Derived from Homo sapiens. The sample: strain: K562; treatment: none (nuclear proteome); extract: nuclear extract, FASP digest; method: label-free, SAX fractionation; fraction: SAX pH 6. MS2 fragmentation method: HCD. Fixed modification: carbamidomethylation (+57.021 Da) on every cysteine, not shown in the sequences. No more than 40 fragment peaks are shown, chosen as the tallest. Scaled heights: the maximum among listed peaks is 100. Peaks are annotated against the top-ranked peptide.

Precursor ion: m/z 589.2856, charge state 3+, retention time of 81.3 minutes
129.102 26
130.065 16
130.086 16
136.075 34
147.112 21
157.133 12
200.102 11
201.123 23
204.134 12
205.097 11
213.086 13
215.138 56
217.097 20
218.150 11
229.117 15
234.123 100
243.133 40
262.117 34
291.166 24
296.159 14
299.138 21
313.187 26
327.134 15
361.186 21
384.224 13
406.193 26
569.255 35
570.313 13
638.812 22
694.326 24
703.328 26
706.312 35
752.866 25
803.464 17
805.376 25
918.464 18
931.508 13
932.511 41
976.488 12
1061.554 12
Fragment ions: y1 = 147.112, y3 = 291.166, y4 = 406.193, y5 = 569.255, y6 = 706.312, y7 = 805.376, y8 = 918.464, y11^2+ = 638.812, y12^2+ = 703.328, y13^2+ = 752.866, b2 = 262.117, b3 = 361.186, y1-H2O = 129.102, y1-NH3 = 130.086, y12-H2O^2+ = 694.326, a2 = 234.123, internal VE-CO = 201.123, internal VE = 229.117, immonium Y = 136.075
Sequences that fit:
1. NFVETEQIVHYN[+0.9840]GSK: firm, 99%
Chemical formula: C78H116N20O27 | Precursor error: +1.7 ppm | Share of listed intensity explained: 58% | Organism: Homo sapiens